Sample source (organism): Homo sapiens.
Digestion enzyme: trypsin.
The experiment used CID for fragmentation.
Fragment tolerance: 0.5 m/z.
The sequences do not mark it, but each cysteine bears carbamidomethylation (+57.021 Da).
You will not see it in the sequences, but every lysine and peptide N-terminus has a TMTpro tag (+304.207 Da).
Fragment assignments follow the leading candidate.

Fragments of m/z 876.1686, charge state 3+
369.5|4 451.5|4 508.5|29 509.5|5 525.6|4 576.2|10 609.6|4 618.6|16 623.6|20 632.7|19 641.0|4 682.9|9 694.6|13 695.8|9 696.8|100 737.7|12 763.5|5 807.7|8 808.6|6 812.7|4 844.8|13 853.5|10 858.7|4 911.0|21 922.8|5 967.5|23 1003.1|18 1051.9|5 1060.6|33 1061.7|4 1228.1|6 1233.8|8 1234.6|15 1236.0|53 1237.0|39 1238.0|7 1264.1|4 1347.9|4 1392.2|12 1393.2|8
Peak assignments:
- 451.5: y1
- 508.5: y2
- 623.6: y3
- 694.6: y4
- 807.7: y5
- 922.8: y6
- 618.6: y9++
- 737.7: b1
- 369.5: b1++
- 525.6: b4++
- 576.2: b5++
- 1264.1: b6
- 632.7: b6++
- 696.8: b7++
- 967.5: b12++
- 609.6: y9-H2O++
- 853.5: b10++ or y13++
- 1236.0: a6 or y9
- 509.5: y2 M+1
Top candidate: KPSQTLQPSEDLADGK
P(correct): 99%
PTMs: only the fixed ones | Elemental formula: C96[13C]21H195N23[15N]6O37 | Error: +1.7 ppm | Explained intensity: 59% | Protein's organism: Homo sapiens | Residues the ladder does not order: P2-Q4, P8-E10